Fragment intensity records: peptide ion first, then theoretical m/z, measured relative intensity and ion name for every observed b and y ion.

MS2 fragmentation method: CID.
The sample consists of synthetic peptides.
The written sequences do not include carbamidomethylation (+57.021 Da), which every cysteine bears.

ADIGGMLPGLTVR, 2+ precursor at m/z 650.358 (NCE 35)
642.393 = 999 <y6>
755.376 = 369 <b8>
755.477 = 369 <y7>
658.323 = 268 <b7>
545.239 = 248 <b6>
545.341 = 248 <y5>
1000.561 = 205 <y10>
557.326 = 203 <y11^2+>
943.539 = 126 <y9>
886.518 = 93 <y8>
925.481 = 86 <b10>
375.235 = 85 <y3>
414.198 = 71 <b5>
472.273 = 36 <y9^2+>
357.177 = 30 <b4>
300.155 = 20 <b3>
1026.529 = 16 <b11>
488.319 = 15 <y4>
274.187 = 13 <y2>
1125.597 = 11 <b12>
614.840 = 11 <y12^2+>
812.397 = 10 <b9>
1113.645 = 5 <y11>
378.242 = 2 <y7^2+>
187.071 = 1 <b2>
1228.672 = 1 <y12>

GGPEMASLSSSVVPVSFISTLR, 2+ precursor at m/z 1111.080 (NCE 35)
1019.588 = 999 <y9>
1118.657 = 249 <y10>
1202.572 = 210 <b13>
1478.821 = 122 <y14>
1217.725 = 88 <y11>
823.467 = 77 <y7>
1304.757 = 77 <y12>
1391.789 = 75 <y13>
476.283 = 38 <y4>
736.435 = 37 <y6>
917.403 = 33 <b10>
1745.878 = 30 <b18>
1678.937 = 28 <y16>
743.339 = 27 <b8>
1398.693 = 26 <b15>
1004.435 = 24 <b11>
830.371 = 23 <b9>
1591.905 = 16 <y15>
589.367 = 15 <y5>
543.223 = 14 <b6>
630.255 = 12 <b7>
1632.794 = 12 <b17>
1485.725 = 11 <b16>
796.456 = 10 <y15^2+>
1749.974 = 7 <y17>
609.366 = 4 <y11^2+>
1005.532 = 4 <y19^2+>
941.011 = 4 <y18^2+>
875.491 = 4 <y17^2+>
389.251 = 4 <y3>
472.186 = 3 <b5>
1881.015 = 1 <y18>

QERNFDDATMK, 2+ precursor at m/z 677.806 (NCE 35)
905.375 = 999 <b7>
790.348 = 887 <b6>
565.265 = 840 <y5>
450.238 = 679 <y4>
549.256 = 292 <y9^2+>
1208.500 = 289 <b10>
1077.460 = 258 <b9>
976.412 = 150 <b8>
278.153 = 147 <y2>
604.754 = 105 <b10^2+>
539.233 = 93 <b9^2+>
379.201 = 92 <y3>
941.403 = 83 <y8>
1226.547 = 49 <y10>
827.360 = 44 <y7>
453.191 = 40 <b7^2+>
414.184 = 28 <y7^2+>
414.210 = 28 <b3>
258.108 = 25 <b2>
488.710 = 24 <b8^2+>
528.253 = 23 <b4>
1097.504 = 21 <y9>
471.205 = 16 <y8^2+>
338.164 = 13 <b5^2+>
395.678 = 13 <b6^2+>
283.136 = 3 <y5^2+>
680.292 = 2 <y6>

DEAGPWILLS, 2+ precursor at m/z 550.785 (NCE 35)
445.302 = 999 <y4>
769.352 = 976 <b7>
882.436 = 883 <b8>
332.218 = 570 <y3>
470.188 = 467 <b5>
656.267 = 419 <b6>
995.520 = 367 <b9>
631.381 = 279 <y5>
245.077 = 224 <b2>
219.134 = 219 <y2>
785.456 = 212 <y7>
728.434 = 167 <y6>
856.493 = 159 <y8>
316.114 = 134 <b3>
373.135 = 106 <b4>
985.535 = 14 <y9>